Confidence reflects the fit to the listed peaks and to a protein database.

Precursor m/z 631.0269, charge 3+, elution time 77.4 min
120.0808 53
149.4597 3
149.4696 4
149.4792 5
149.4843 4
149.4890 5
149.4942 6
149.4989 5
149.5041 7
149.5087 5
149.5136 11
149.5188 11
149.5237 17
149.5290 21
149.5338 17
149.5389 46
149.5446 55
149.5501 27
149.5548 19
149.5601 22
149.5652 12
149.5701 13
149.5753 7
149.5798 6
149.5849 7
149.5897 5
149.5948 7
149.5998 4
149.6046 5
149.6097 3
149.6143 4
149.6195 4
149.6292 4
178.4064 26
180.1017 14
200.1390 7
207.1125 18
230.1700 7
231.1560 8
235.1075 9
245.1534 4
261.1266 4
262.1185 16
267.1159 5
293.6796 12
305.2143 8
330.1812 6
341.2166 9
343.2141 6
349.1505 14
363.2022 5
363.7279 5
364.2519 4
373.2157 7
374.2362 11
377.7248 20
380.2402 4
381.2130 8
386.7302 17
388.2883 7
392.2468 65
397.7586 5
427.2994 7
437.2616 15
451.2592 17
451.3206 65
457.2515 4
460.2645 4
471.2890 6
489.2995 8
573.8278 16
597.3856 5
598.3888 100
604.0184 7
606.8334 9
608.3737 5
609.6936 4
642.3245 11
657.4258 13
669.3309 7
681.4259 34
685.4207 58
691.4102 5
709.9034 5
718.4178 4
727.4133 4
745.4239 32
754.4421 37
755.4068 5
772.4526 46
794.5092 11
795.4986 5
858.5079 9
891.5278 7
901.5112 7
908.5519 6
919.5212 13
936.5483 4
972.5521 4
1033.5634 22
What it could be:
- [+304.2071]-SPPVSFNLM[+15.9949]FK[+304.2071], 99%
Modified residues: a TMTpro tag on the N-terminus, oxidation on M9 and a TMTpro tag on K11
Monoisotopic mass: 1890.0570 Da
Mass error: +1.0 ppm
Share of listed intensity explained: 48%
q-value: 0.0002
Protein: Glycine--tRNA ligase (GARS1, P41250)
Organism: Homo sapiens
Precursor neutral mass: 1890.059 Da
Termini: one end was not made by the enzyme
Labelled peaks: y2 at 598.3888 | b1 at 392.2468 | y1 at 451.3206 | b4 at 685.4207 | imm. F at 120.0808 | b5 at 772.4526 | b5-H2O at 754.4421 | y3-CH4SO at 681.4259 | y3 at 745.4239 | b7 at 1033.5634 | internal SFN at 349.1505 | a4 at 657.4258 | b6 at 919.5212 | y4-CH4SO at 794.5092 | internal PPVSFN at 642.3245 | y4 at 858.5079 | y3-CH4SO++ at 341.2166 | cleaved tag at 305.2143 | b2 at 489.2995 | internal PPVS at 381.2130 | y3++ at 373.2157 | a6 at 891.5278 | b6-H2O at 901.5112 | b2-H2O at 471.2890 | y5-CH4SO at 908.5519 | prec-CH4SO+++ at 609.6936 | y5 at 972.5521 | y3-H2O at 727.4133 | a1 at 364.2519

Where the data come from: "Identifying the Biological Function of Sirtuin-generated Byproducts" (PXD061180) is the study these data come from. Material from Homo sapiens was analysed. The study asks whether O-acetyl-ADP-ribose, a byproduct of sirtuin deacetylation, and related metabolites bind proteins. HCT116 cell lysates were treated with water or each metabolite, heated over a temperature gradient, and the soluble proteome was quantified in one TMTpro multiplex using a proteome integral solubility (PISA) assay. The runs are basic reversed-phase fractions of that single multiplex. Experimental condition: strain: HCT116; material: cell lysate; extract: soluble fraction after 48-58 °C heat gradient; multiplexed treatments: water control, O-acetyl-ADP-ribose, ADP-ribose, nicotinamide, NAD, AMP (1 mM each). Enzyme: trypsin. Note that the data were acquired on Orbitrap Fusion Lumos with HCD fragmentation.